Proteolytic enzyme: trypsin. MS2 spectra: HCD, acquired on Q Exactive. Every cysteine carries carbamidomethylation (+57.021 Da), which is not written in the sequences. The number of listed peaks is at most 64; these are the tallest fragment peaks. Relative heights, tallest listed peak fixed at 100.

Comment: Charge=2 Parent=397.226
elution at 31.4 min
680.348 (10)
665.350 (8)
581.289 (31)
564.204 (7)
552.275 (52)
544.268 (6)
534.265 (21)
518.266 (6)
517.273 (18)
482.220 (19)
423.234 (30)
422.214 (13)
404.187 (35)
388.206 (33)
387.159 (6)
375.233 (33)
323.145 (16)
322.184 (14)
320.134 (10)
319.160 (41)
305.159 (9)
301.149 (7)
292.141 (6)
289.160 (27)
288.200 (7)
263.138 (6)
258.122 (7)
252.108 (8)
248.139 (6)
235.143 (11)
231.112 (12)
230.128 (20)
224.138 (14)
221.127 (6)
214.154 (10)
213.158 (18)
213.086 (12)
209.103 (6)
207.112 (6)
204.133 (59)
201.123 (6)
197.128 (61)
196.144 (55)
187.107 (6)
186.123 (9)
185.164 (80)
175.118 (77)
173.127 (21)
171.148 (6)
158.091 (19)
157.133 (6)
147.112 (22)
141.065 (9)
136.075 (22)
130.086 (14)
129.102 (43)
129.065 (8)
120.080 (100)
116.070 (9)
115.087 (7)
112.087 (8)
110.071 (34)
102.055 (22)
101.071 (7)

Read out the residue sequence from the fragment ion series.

The precursor, m/z 397.226 with charge state 2+, has neutral mass 792.437 Da.

Reading from the C-terminal end, the y series starts at water plus a proton (19.018):
y1 147.112: +128.094 = K
y2 204.133: +57.021 = G
y3 319.160: +115.027 = D
y4 482.220: +163.060 = Y
y5 581.289: +99.069 = V
y6 680.348: +99.059 = V
Spacing between the final y ion and MH+: 113.10 = L/I

Peptide: IVVYDGK | calculated mass: 792.438 Da. These steps cannot tell L from I.

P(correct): 99%
Marked peaks: 147.112 (y1), 204.133 (y2), 319.160 (y3), 482.220 (y4), 581.289 (y5), 680.348 (y6), 213.158 (b2), 129.102 (y1-H2O), 130.086 (y1-NH3), 186.123 (y2-H2O), 187.107 (y2-NH3), 301.149 (y3-H2O), 185.164 (a2), 136.075 (Y immonium)